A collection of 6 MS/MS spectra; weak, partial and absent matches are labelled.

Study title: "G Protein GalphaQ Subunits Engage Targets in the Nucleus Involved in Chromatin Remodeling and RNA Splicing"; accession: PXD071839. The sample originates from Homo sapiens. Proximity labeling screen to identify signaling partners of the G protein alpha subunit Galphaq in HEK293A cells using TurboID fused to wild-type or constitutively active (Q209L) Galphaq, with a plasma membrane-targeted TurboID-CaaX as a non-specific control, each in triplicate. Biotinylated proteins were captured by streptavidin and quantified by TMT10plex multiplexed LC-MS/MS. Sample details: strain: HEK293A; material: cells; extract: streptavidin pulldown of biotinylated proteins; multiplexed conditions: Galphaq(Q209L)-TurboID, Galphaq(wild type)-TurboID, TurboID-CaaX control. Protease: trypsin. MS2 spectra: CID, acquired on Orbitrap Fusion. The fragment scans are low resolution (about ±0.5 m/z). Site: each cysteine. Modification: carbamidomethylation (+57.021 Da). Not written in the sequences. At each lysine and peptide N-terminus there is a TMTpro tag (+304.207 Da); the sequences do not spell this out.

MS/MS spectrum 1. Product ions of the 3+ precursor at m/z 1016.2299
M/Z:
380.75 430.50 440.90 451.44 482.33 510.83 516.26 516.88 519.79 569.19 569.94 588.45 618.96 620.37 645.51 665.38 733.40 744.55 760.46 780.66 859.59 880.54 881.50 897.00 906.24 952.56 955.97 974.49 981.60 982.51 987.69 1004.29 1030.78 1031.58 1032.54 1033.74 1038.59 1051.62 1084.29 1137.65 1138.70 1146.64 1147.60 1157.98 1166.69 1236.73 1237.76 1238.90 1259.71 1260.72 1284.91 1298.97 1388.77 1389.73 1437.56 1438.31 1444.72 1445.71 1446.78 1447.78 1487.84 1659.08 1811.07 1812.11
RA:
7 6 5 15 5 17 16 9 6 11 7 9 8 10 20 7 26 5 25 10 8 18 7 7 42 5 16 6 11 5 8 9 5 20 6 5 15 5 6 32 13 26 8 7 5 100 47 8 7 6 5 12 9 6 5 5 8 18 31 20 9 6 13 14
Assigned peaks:
y1 451.44
y2 588.45
y3 645.51
y4 760.46
y4^2+ 380.75
y5 859.59
y5^2+ 430.50
y6 974.49
y7 1031.58
y7^2+ 516.26
y8 1146.64
y9 1259.71
y10 1388.77
y11 1487.84
y11^2+ 744.55
y14 1811.07
y14^2+ 906.24
y15^2+ 955.97
y18^2+ 1084.29
y19^2+ 1157.98
b3 620.37
b4 733.40
b5 880.54
b6 981.60
b7 1038.59
b7^2+ 519.79
b8 1137.65
b9 1236.73
b9^2+ 618.96
b11 1446.78
b12^2+ 780.66
b13 1659.08
b22^2+ 1298.97
y14-18^2+ 897.00
b5 iso1 881.50
b6 iso1 982.51
y7 iso1 1032.54
b8 iso1 1138.70
y8 iso1 1147.60
b9 iso1 1237.76
y9 iso1 1260.72
y10 iso1 1389.73
b11 iso1 1447.78
y14 iso1 1812.11
What it could be:
1. GEELFTGVVPILVELDGDVN(deam)GHK 99%
PTMs: deamidation on N20 | Taxon: Aequorea victoria | Stretches of unproven order: G1-E3, P10-I11

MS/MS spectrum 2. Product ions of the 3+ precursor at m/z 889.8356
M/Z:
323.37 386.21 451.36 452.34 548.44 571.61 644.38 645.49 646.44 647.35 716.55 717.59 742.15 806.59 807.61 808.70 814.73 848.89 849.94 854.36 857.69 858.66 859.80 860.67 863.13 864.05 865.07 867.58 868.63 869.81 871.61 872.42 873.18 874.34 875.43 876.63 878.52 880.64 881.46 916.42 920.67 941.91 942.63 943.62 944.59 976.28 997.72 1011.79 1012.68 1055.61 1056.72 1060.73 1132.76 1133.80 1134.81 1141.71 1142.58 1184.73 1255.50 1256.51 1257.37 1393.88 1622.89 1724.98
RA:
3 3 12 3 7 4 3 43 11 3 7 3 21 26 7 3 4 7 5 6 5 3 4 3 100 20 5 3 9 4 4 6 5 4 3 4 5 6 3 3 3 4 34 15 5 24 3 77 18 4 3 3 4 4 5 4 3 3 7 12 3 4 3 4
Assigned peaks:
y1 451.36
y2 548.44
y3 645.49
y3^2+ 323.37
y4 716.55
y6 942.63
y7 1055.61
y8 1184.73
b1 452.34
b4 1141.71
b7^2+ 742.15
b8^2+ 806.59
b9 1724.98
b9^2+ 863.13
b11^2+ 976.28
b12^2+ 1011.79
b2-17 867.58
y3 iso1 646.44
y4 iso1 717.59
y6 iso1 943.62
y7 iso1 1056.72
b4 iso1 1142.58
What it could be:
1. FKQEPEDELPEAPPK at M+1 99%
PTMs: only the fixed ones | Taxon: Homo sapiens | Stretches of unproven order: K2-E4, P5-D7, P10-E11

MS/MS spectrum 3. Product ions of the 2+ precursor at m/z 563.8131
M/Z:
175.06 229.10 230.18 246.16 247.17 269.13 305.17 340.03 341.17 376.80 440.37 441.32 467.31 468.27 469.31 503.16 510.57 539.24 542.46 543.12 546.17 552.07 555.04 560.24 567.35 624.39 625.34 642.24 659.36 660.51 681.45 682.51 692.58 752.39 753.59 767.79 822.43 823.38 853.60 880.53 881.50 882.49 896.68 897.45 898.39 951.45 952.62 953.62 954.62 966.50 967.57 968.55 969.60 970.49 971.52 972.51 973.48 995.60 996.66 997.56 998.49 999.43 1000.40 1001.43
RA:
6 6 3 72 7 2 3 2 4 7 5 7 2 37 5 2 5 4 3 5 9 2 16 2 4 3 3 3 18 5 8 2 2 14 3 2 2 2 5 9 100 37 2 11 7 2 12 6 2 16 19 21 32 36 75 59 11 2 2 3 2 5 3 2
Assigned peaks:
y1 175.06
y2 246.16
y7 659.36
b1 468.27
b2 567.35
b3 624.39
b4 681.45
b5 752.39
b6 881.50
b7 952.62
y2-17 229.10
y7-17 642.24
a1 440.37
prec-18^2+ 555.04
b1 iso1 469.31
y7 iso1 660.51
b4 iso1 682.51
b5 iso1 753.59
b6 iso1 882.49
b7 iso1 953.62
What it could be:
1. YVGGAEAR 99%
PTMs: only the fixed ones | Taxon: Streptomyces avidinii | Peptide ends: one end was not made by the enzyme | Stretches of unproven order: none

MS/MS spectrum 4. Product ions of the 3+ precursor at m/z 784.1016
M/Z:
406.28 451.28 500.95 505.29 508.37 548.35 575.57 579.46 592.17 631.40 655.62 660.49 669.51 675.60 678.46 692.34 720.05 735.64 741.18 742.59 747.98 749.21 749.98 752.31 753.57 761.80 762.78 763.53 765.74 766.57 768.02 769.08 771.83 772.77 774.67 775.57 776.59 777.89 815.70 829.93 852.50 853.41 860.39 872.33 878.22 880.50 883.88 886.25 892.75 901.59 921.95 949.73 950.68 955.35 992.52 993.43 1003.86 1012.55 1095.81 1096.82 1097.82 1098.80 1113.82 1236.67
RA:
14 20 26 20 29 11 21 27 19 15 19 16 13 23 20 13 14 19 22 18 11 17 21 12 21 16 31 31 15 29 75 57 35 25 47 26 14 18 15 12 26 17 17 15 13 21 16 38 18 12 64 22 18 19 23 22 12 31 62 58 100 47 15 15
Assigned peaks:
y1 451.28
y2 508.37
y3 579.46
y4 692.34
y5 852.50
y6 1012.55
y7^2+ 575.57
y8 1236.67
y9^2+ 675.60
y11^2+ 768.02
y14^2+ 949.73
b3 678.46
b4 815.70
b6^2+ 500.95
b7 1113.82
b9^2+ 669.51
b12^2+ 886.25
b13^2+ 921.95
b3-18 or b9-18^2+ 660.49
prec-18^3+ 777.89
y5 iso1 853.41
What it could be:
1. FIIHNALSHCCLAGK at M+1 70%
2. FIIHN(deam)ALSHCCLAGK 30%
A deamidated peptide is hard to tell from a heavier isotope of the unmodified one.
Taxon: Homo sapiens

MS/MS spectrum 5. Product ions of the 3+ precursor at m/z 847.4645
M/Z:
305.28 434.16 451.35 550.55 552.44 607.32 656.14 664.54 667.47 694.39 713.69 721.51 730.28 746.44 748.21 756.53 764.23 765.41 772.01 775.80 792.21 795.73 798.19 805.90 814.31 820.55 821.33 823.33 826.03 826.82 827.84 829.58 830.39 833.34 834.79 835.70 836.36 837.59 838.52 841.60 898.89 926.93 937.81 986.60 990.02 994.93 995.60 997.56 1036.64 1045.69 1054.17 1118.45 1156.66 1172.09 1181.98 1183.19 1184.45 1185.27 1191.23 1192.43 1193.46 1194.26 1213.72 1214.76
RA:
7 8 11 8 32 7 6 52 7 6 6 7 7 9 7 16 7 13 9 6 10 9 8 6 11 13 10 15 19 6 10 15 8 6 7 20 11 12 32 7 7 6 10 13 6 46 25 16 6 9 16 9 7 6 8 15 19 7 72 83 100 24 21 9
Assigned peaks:
y1 451.35
y2 552.44
y3 667.47
y4^2+ 550.55
y5 1213.72
y13^2+ 1054.17
b1 434.16
b3 694.39
b9^2+ 664.54
b10^2+ 721.51
b11^2+ 937.81
b12^2+ 994.93
b13^2+ 1045.69
b13-18^2+ 1036.64
b6 or y12^2+ 997.56
y5 iso1 1214.76
What it could be:
1. ELFESSTN(deam)NNKDTK 45%
2. ELFESSTNN(deam)NKDTK 35%
3. ELFESSTNNNKDTK at M+1 5%
Taxon: Homo sapiens

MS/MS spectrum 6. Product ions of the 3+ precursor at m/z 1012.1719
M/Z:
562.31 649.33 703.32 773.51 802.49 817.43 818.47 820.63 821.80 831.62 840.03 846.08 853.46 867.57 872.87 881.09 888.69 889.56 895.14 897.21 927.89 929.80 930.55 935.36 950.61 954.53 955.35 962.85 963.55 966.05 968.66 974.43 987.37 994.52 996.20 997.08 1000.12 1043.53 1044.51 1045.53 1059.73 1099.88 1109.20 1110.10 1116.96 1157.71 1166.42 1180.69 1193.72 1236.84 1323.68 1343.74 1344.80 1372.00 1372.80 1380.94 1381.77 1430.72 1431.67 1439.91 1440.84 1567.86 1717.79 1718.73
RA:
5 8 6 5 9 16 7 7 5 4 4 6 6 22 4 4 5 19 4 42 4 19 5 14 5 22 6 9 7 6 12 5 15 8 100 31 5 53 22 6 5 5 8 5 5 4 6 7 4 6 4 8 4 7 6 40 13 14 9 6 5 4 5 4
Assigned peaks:
y6 703.32
y7 802.49
y10 1180.69
y11 1343.74
y12 1430.72
y13 1567.86
y17^2+ 996.20
y19^2+ 1109.20
y22^2+ 1236.84
b2 562.31
b3 649.33
b5 817.43
b7 1043.53
b13^2+ 846.08
b16^2+ 1059.73
b22^2+ 1380.94
y17-18^2+ or y17-17^2+ 987.37
b5 iso1 818.47
b7 iso1 1044.51
y11 iso1 1344.80
y12 iso1 1431.67
What it could be:
1. QESPAPEPPTQHSYTYNVSNLDVR at M+1 70%
2. QESPAPEPPTQ(deam)HSYTYNVSNLDVR 25%
A deamidated peptide is hard to tell from a heavier isotope of the unmodified one.
Taxon: Homo sapiens